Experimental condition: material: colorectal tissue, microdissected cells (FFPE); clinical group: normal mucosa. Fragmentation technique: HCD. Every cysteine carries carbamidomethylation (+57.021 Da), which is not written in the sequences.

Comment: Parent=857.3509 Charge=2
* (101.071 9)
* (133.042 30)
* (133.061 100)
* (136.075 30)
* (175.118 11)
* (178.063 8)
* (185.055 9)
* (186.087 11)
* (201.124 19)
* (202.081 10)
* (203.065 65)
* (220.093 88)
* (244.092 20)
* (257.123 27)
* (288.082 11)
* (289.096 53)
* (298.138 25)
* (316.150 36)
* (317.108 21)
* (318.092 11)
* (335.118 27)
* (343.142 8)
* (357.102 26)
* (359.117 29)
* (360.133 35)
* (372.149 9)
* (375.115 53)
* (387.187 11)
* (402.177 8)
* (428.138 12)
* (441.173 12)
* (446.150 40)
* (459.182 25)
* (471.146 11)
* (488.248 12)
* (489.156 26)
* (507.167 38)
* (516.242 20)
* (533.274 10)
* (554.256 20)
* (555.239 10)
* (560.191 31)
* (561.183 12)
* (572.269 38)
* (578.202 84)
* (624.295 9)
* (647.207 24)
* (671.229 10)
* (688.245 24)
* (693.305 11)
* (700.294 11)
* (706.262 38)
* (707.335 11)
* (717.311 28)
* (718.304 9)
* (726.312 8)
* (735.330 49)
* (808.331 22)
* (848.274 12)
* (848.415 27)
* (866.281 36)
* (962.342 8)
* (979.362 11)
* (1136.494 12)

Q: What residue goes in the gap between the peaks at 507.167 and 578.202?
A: The interval measures 71.035 and matches alanine (A), residue mass 71.037.

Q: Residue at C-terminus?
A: N (asparagine).

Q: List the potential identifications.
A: LSDAGQYLCQAGDDSN
Posterior probability: 0.99

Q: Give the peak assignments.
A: 101.071 [imm. Q]; 133.042 [imm. C(cam)]; 133.061 [y1]; 136.075 [imm. Y]; 186.087 [GQ internal]; 201.124 [b2]; 202.081 [y2-H2O]; 203.065 [y2-NH3]; 220.093 [y2]; 244.092 [DAG internal]; 257.123 [AGQ internal]; 288.082 [GDD internal]; 289.096 [CQ internal]; 298.138 [b3-H2O]; 316.150 [b3]; 317.108 [y3-H2O]; 318.092 [y3-NH3]; 335.118 [y3]; 359.117 [AGDD internal]; 360.133 [CQA internal]; 372.149 [DAGQ internal]; 375.115 [GDDS internal]; 387.187 [b4]; 402.177 [LCQ internal]; 489.156 [y5-H2O]; 507.167 [y5]; 554.256 [b6-H2O]; 555.239 [b6-NH3]; 560.191 [y6-H2O]; 561.183 [y6-NH3]; 572.269 [b6]; 578.202 [y6]; 688.245 [y7-H2O]; 706.262 [y7]; 707.335 [a7]; 717.311 [b7-H2O]; 718.304 [b7-NH3]; 735.330 [b7]; 848.274 [y8-H2O]; 848.415 [b8]; 962.342 [y9-NH3]; 1136.494 [b10]

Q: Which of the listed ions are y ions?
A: y1, y2, y3, y5, y6 and y7.

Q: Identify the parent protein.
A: Polymeric immunoglobulin receptor (PIGR, P01833), residues 212 to 227.

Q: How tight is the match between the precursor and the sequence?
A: The m/z should be 857.3547 in theory, so the error is -4.4 ppm.